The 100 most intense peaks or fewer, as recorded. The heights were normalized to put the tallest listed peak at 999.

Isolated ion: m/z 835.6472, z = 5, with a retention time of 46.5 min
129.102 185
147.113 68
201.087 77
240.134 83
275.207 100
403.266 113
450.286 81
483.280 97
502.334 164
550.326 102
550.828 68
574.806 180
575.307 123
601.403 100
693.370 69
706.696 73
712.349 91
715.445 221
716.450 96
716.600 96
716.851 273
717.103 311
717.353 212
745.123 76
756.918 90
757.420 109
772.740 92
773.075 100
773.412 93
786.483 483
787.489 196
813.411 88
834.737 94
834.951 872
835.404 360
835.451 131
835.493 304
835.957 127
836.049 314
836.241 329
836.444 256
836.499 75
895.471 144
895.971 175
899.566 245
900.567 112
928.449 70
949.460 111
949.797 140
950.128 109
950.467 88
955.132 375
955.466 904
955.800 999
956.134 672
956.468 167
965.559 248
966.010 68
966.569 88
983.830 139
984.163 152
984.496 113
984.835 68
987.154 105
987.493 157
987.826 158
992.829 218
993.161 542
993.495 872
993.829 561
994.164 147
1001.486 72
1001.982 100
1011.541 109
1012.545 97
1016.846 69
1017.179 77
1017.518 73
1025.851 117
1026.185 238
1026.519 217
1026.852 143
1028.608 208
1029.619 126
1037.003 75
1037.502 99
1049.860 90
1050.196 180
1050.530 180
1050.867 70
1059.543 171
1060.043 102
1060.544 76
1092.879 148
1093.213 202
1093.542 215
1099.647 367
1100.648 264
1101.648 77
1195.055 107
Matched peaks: {"129.102": "y1-H2O", "147.113": "y1", "201.087": "AE internal", "275.207": "y2", "403.266": "y3", "450.286": "y8++", "502.334": "y4", "550.326": "y10++", "550.828": "y10++ iso1", "574.806": "b10++", "575.307": "b10++ iso1", "601.403": "y5", "715.445": "y6", "716.450": "y6 iso1", "756.918": "b13++", "757.420": "b13++ iso1", "772.740": "b20+++", "773.075": "b20+++ iso1", "773.412": "b20+++ iso2", "786.483": "y7", "787.489": "y7 iso1", "813.411": "b7", "895.471": "b15++", "895.971": "b15++ iso1", "899.566": "y8", "900.567": "y8 iso1", "955.132": "b25+++", "955.466": "b25+++ iso1", "955.800": "b25+++ iso2", "956.134": "b25+++ iso3", "992.829": "b26+++", "993.161": "b26+++ iso1", "993.495": "b26+++ iso2", "993.829": "b26+++ iso3", "1011.541": "b9", "1012.545": "b9 iso1", "1025.851": "b27+++", "1026.185": "b27+++ iso1", "1026.519": "b27+++ iso2", "1026.852": "b27+++ iso3", "1028.608": "y9", "1029.619": "y9 iso1", "1099.647": "y10", "1100.648": "y10 iso1", "1101.648": "y10 iso2"}
Leading candidate: LLGEREDVVHVHKYNPTEKAESESDLVAEIANVVQKK
P(correct): 99%
PTMs: none | Theoretical neutral mass: 4173.1706 Da | Mass error: +6.9 ppm | Backbone bonds with an ion: 18 of 36 | Protein's organism: Homo sapiens | Neutral mass: 4173.200 Da | Residues the ladder does not order: L1-D7, V11-K13, Y14-N15, P16-A20, E21-D25

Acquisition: The sample was prepared from Homo sapiens. Experimental condition: clinical group: histologically normal; time: fetal; material: heart; extract: basic reversed-phase peptide fractionation; method: basic reversed-phase fractionation, LTQ Orbitrap Elite; fraction: 14. The peptides result from digestion with trypsin. Fragmented using HCD.